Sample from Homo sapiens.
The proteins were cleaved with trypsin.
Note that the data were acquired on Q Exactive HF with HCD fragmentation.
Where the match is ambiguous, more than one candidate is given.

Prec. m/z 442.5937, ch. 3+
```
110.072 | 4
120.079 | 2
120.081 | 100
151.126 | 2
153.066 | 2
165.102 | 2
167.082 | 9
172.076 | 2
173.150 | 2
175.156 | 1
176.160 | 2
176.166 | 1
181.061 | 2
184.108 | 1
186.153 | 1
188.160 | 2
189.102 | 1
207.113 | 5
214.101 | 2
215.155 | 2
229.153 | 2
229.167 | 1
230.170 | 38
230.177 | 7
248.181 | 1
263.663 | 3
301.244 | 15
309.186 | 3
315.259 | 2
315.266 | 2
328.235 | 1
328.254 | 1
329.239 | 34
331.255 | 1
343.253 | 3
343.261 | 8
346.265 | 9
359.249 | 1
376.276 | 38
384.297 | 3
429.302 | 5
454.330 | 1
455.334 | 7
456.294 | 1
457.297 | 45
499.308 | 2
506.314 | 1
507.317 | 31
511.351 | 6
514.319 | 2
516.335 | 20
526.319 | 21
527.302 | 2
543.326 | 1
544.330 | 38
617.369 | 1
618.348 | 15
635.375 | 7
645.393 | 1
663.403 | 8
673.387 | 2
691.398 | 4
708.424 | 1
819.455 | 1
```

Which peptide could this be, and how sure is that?
1. [TMT6plex]-VQSFQMK[TMT6plex] 0.99

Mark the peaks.
immonium F (120.08); intact tag (230.17); a1 (301.24); b1 (329.24); y1-NH3 (359.25); y1 (376.28); a2 (429.30); b2 (457.30); y2 (507.32); a3 (516.34); b3-H2O (526.32); b3-NH3 (527.30); b3 (544.33); y3-H2O (617.37); y3-NH3 (618.35); y3 (635.38); a4 (663.40); b4-H2O (673.39); b4 (691.40); b5 (819.46)